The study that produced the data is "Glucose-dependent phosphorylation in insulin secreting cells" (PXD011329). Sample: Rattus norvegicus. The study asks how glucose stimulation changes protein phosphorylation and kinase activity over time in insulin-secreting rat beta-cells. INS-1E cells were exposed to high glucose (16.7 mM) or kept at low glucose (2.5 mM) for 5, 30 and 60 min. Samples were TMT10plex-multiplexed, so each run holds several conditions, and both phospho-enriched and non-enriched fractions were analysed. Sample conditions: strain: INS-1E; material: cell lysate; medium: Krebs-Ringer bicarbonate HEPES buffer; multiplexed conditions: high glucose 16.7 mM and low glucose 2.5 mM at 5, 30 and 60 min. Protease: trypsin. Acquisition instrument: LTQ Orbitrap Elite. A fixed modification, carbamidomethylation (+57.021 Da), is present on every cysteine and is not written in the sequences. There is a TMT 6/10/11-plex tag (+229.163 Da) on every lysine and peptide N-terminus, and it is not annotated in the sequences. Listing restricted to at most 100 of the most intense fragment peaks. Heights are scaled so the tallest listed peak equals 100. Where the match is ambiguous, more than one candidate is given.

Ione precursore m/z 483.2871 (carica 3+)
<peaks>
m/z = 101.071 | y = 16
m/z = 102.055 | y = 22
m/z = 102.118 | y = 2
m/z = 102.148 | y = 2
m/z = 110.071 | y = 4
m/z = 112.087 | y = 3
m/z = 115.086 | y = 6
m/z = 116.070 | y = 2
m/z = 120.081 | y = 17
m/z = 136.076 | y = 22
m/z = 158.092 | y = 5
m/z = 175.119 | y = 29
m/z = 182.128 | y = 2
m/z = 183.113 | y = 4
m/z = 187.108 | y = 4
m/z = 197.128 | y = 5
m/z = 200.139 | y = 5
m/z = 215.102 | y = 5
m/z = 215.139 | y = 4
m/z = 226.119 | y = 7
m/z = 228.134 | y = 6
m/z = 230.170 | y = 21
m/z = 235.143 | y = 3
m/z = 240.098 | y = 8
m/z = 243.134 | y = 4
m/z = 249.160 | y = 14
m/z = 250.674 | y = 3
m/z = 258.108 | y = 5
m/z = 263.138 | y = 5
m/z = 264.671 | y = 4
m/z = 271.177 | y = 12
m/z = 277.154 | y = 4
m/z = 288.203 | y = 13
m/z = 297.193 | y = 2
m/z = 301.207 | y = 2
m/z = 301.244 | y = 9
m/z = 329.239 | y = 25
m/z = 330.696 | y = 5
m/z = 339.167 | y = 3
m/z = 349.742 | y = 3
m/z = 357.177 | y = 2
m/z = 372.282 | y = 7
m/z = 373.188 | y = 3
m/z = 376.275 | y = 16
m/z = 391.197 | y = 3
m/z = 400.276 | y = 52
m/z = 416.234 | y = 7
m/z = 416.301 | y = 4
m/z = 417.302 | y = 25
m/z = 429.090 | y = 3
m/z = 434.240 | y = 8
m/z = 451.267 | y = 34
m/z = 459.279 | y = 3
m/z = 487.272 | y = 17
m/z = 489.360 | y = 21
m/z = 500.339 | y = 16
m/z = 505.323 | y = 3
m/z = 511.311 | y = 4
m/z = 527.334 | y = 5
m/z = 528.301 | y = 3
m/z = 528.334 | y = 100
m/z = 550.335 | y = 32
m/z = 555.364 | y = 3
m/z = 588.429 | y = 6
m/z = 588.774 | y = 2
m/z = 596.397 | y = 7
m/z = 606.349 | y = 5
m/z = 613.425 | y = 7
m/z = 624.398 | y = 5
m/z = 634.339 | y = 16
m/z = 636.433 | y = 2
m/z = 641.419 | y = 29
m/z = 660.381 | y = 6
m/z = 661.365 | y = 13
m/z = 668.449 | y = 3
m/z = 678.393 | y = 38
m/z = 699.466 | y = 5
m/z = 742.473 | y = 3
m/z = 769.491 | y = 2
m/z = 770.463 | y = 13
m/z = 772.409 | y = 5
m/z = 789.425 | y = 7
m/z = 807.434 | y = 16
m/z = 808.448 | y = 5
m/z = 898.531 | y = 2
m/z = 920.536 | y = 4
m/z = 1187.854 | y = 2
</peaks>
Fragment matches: 101.07 imm Q; 102.06 imm E; 112.09 imm R-NH3; 136.08 imm Y; 158.09 y1-NH3; 175.12 y1; 200.14 internal QV-CO; 215.14 internal LE-CO; 228.13 internal QV; 230.17 whole tag; 235.14 internal VY-CO; 240.10 internal EQ-H2O; 243.13 internal LE; 249.16 internal YI-CO; 258.11 internal EQ; 263.14 internal VY; 271.18 y2-NH3; 277.15 internal YI; 288.20 y2; 301.24 a1; 329.24 b1; 339.17 internal EQV-H2O; 357.18 internal EQV; 372.28 a2; 391.20 internal QVY; 400.28 b2; 434.24 y3-NH3; 451.27 y3; 500.34 a3; 511.31 b3-NH3; 528.33 b3; 550.34 y4; 613.43 a4; 624.40 b4-NH3; 641.42 b4; 661.37 y5-NH3; 678.39 y5; 770.46 b5; 789.43 y6-H2O; 807.43 y6
Rank 1: VAQLEQVYIR - 99%
Elemental formula: C63[13C]4H111N16[15N]O18; Precursor mass error: -0.2 ppm; Protein match: Small nuclear ribonucleoprotein Sm D3 (Snrpd3, A0ABK0L1P4); Location: 122-131; Species: Rattus norvegicus; Measured neutral mass: 1446.839 Da